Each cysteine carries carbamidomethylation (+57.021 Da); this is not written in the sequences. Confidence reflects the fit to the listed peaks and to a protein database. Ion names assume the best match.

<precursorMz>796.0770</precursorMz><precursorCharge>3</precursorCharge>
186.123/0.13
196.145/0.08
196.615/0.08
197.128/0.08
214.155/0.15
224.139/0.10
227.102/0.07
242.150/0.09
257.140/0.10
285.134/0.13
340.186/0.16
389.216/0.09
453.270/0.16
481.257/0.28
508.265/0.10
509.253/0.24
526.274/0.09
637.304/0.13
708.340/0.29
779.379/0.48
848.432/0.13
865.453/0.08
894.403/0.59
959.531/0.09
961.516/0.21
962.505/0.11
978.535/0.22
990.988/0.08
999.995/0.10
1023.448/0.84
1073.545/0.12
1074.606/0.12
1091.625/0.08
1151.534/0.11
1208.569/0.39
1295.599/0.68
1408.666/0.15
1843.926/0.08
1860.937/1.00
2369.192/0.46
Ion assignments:
637.304  y5+
708.340  y6+ +A
779.379  y7+ +A
894.403  y8+ +D
1023.448  y9+ +E
1151.534  y10+ +K
1208.569  y11+ +G
1295.599  y12+ +S
1408.666  y13+ +I
1860.937  y17+
242.150  b2+ +QL
389.216  b3+ +F
526.274  b4+ +H
865.453  b7+ +PEL
978.535  b8+ +L
1091.625  b9+ +I
1843.926  y17-NH3+
990.988  y18-NH3++
224.139  b2-H2O+
508.265  b4-H2O+
509.253  b4-NH3+
848.432  b7-NH3+
961.516  b8-NH3+
481.257  b8-NH3++
1074.606  b9-NH3+
214.155  a2+
186.123  int(GK)
227.102  int(PE)
257.140  int(FH-CO)
285.134  int(FH)
340.186  int(PEL)
453.270  int(PELL)
Assignment: QLFHPELLISGKEDAANNYAR, near certain
Molecular formula: C106H164N30O33 | Calculated mass: 2385.2077 Da | Share of listed intensity explained: 87% | Bonds covered: 13 of 20 | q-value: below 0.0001 | Protein: Tubulin alpha chain (SMACR_04628, A0A8S9A4Y9) | Protein's organism: Sordaria macrospora | Stretches of unproven order: Q1-L2, P5-L7, N17-R21

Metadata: Origin (species): Sordaria macrospora. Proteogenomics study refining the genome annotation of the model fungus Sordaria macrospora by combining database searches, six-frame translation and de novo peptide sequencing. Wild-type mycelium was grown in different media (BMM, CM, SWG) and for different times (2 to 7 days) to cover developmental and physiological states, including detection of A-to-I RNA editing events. Recorded for this sample: strain: R19027 (wild type); genotype: wild type; genome: PRJNA391581; material: mycelium; time: 7 days; medium: BMM liquid medium; method: trypsin digestion, pH 8. Proteolysis was carried out with trypsin.